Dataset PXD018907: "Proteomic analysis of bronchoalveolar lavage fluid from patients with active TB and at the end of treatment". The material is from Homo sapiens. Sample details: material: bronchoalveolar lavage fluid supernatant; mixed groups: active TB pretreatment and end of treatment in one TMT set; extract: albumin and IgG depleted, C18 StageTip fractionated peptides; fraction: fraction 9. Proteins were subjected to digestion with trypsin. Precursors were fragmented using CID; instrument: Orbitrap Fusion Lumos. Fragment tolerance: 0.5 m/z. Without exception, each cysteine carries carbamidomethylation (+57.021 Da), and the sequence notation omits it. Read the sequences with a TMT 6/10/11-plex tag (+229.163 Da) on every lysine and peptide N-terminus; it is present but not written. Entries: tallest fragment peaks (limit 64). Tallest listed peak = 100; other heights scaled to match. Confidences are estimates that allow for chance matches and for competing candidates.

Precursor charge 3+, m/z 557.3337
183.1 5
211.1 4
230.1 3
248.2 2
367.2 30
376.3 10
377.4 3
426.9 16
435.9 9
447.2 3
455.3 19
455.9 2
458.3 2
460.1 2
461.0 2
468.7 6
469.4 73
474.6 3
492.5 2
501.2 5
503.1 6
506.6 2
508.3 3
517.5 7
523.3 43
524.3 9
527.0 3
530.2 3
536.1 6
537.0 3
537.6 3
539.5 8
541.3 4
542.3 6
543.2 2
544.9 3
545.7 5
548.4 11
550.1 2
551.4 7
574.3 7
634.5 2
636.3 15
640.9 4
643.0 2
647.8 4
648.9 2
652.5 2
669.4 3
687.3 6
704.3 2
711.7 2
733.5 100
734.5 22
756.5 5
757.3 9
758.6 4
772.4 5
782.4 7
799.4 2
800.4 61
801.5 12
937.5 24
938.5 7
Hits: {"CLPSIHPIFK": "99%"}
Modifications: only the fixed ones
Elemental formula: C73[13C]8H130N16[15N]2O17S
Intensity explained: 69%
From protein: Polyunsaturated fatty acid lipoxygenase ALOX15 (ALOX15, P16050)
Protein's organism: Homo sapiens
Order not shown by the fragments: L2-S4
Labelled peaks:
367.2,y4^2
376.3,y1
377.4,y1 iso1
435.9,y5^2
469.4,b6^2
523.3,y2
524.3,y2 iso1
574.3,b8^2
636.3,y3
640.9,y9^2
647.8,b9^2
669.4,b4-H2O
687.3,b4
733.5,y4
734.5,y4 iso1
782.4,b5-H2O
800.4,b5
801.5,b5 iso1
937.5,b6
938.5,b6 iso1